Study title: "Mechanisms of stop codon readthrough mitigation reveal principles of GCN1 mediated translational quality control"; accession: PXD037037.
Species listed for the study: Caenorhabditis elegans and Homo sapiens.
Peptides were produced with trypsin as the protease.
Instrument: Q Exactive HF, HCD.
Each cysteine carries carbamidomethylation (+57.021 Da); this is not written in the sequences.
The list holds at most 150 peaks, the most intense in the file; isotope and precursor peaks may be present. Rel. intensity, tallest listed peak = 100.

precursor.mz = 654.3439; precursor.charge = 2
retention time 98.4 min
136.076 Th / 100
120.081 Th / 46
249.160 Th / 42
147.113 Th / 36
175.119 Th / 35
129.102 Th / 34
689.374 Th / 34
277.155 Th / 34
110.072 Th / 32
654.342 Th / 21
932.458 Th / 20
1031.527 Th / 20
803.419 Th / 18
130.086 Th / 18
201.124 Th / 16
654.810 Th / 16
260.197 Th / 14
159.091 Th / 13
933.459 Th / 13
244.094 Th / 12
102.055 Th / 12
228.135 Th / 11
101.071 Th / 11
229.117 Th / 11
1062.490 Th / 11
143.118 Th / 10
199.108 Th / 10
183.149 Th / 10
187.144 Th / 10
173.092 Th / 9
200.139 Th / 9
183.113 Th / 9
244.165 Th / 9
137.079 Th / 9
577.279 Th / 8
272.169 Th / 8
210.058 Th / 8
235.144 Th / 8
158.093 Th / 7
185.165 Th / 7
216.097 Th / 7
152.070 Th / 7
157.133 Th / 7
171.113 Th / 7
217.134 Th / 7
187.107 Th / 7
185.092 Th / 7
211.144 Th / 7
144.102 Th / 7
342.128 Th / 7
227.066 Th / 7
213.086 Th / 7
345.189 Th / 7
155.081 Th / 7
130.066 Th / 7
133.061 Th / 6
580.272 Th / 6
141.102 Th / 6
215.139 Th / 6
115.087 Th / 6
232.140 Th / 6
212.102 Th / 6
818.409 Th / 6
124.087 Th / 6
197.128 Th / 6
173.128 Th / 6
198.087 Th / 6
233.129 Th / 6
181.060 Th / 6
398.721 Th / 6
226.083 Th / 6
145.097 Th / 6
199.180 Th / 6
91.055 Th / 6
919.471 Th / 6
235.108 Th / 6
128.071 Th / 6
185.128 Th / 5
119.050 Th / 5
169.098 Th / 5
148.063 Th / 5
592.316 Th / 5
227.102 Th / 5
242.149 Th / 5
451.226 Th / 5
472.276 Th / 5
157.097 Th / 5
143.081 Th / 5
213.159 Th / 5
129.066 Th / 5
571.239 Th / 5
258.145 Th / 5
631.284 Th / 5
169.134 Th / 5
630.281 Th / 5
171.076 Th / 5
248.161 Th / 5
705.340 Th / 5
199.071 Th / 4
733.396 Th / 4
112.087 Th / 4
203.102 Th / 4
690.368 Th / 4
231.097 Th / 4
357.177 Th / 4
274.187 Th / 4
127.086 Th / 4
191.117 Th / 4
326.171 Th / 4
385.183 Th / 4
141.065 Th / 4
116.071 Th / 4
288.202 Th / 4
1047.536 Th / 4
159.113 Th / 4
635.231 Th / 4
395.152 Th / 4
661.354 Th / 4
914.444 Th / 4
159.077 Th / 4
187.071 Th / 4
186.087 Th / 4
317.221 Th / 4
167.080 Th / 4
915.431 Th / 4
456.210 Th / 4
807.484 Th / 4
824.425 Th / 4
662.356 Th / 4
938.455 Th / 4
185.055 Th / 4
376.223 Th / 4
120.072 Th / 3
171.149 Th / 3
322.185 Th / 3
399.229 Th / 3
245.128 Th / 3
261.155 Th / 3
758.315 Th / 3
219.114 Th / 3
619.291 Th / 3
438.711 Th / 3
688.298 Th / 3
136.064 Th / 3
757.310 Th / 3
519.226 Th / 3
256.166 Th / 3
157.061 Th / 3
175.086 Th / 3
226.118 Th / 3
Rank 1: LYVENPGFNVR - 99%
Modifications: none; Formula: C60H90N16O17; Mass error: +4.8 ppm; Explained intensity: 34%; Cleavages seen: 7 of 10; Source protein: Endocytosis protein RME-8 (rme-8, G5ED36); Location: 2025-2035; Stretches of unproven order: L1-Y2, G7-N9
Assignments:
175.119: y1
274.187: y2
592.316: y5
689.374: y6
345.189: y6^2
803.419: y7
932.458: y8
1031.527: y9
277.155: b2
376.223: b3
158.093: y1-NH3
914.444: y8-H2O
915.431: y8-NH3
249.160: a2
654.342: prec^2
102.055: imm E
112.087: imm R-NH3
120.081: imm F
136.076: imm Y
137.079: imm Y 13C
933.459: y8 13C